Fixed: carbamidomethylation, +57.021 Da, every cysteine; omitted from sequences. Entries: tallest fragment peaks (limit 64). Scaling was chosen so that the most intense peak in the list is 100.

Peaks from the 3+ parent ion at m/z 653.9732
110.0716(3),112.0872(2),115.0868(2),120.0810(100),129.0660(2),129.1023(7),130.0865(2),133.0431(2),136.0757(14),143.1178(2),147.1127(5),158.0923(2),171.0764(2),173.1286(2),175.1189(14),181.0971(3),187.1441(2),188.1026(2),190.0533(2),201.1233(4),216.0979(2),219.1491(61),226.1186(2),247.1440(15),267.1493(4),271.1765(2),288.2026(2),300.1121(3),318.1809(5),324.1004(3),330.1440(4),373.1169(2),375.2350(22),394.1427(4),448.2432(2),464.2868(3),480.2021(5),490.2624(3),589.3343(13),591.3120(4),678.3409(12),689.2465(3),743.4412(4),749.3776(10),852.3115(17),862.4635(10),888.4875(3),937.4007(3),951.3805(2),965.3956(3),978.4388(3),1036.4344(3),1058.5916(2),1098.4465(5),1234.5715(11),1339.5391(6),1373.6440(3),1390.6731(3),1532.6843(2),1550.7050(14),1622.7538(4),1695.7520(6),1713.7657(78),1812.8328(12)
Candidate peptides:
1. FVYCRPCDLASTDSIR | 99%
Modified residues: only the fixed ones | Elemental formula: C83H130N24O27S2 | Precursor mass error: -0.0 ppm | Explained intensity: 77% | Bond coverage: 13 of 15 | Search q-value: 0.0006 | Taxon: Spodoptera frugiperda
Interpreted peaks:
ion	m/z
y1+	175.1189
y2+	288.2026
y3+	375.2350
y4+	490.2624
y5+	591.3120
y6+	678.3409
y7+	749.3776
y8+	862.4635
y11+	1234.5715
y12+	1390.6731
y13+	1550.7050
y14+	1713.7657
y15+	1812.8328
b2+	247.1440
b8+	1098.4465
y1-NH3+	158.0923
y2-NH3+	271.1765
y12-NH3+	1373.6440
y13-H2O+	1532.6843
y14-H2O+	1695.7520
a2+	219.1491
internal-SI-CO	173.1286
internal-SI	201.1233
internal-YC	324.1004
internal-PCD	373.1169
internal-YCR	480.2021
imm(R-NH3)	112.0872
imm(F)	120.0810
imm(C(cam))	133.0431
imm(Y)	136.0757

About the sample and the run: Organisms in this study: Spodoptera frugiperda and Trichoplusia ni. Conditions of this sample: strain: Sf21; material: cells; extract: tryptic peptides, high pH reversed-phase prefractionated; method: MaxQuant Andromeda peak list, HCD FTMS. Digestion enzyme: trypsin. Fragment m/z values are singly charged equivalents where a charge could be assigned, and as recorded otherwise.